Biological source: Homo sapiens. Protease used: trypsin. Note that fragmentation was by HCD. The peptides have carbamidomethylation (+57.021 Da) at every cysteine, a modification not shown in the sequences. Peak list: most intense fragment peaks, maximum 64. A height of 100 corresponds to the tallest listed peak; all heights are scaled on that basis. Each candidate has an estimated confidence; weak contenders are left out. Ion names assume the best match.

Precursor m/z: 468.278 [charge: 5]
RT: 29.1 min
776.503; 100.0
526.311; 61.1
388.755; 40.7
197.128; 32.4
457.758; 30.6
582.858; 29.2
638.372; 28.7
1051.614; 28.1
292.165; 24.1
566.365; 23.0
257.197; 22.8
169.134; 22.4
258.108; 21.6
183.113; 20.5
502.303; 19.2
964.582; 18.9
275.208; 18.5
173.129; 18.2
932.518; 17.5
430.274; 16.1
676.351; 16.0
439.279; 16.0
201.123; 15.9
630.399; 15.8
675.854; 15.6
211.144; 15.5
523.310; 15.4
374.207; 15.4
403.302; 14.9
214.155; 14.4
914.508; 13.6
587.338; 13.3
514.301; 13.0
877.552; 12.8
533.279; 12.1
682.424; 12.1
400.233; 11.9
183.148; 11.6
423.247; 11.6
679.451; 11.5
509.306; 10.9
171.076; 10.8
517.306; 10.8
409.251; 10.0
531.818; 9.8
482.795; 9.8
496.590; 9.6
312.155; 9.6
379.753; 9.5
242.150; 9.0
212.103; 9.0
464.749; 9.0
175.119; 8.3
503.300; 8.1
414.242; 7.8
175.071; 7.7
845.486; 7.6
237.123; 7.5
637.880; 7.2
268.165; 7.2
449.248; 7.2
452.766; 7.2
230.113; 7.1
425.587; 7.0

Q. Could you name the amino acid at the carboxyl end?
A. Lysine (K)

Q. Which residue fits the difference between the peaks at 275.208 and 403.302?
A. Spacing 128.094 -> lysine (K), residue mass 128.095.

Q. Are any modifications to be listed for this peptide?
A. No, nothing to report.

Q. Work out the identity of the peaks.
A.
- y2, 275.208
- y3, 403.302
- y4, 566.365
- y5, 679.451
- y6, 776.503
- y6(2+), 388.755
- y7, 877.552
- y7(2+), 439.279
- y8, 964.582
- y8(2+), 482.795
- y9, 1051.614
- y9(2+), 526.311
- y10(2+), 582.858
- b2, 257.197
- b7, 682.424
- b8, 845.486
- b8(2+), 423.247
- b9, 932.518
- b10(2+), 523.310
- b11(2+), 587.338
- y7-H2O(2+), 430.274
- y9-H2O(2+), 517.306
- y11-H2O(2+), 637.880
- y11-NH3(2+), 638.372
- b8-H2O(2+), 414.242
- b9-H2O, 914.508
- b9-H2O(2+), 457.758
- b10-H2O(2+), 514.301
- internal PV-CO, 169.134
- internal SL-CO, 173.129
- internal SS, 175.071
- internal SL-H2O, 183.113
- internal PL-CO, 183.148
- internal PV, 197.128
- internal SL, 201.123
- internal PL, 211.144
- internal AGT-H2O, 212.103
- internal LQ-CO, 214.155
- internal AGT, 230.113
- internal LQ, 242.150
- internal PVA, 268.165
- internal YK, 292.165
- internal PLY, 374.207
- internal PLYK, 502.303
- internal PLYKK, 630.399

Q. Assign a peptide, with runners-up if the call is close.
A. KKPVAGTYSLQISSTPLYKKK
Reliability: 99%
Other possibilities: none found

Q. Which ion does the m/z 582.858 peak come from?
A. Peak at m/z 582.858, assigned y10(2+): the last 10 residues (ISSTPLYKKK), charge 2+.

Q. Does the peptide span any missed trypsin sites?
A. Count: 3. Location: after K1, K19 and K20.

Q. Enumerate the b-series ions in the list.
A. b2, b7, b8, b9, b10 and b11.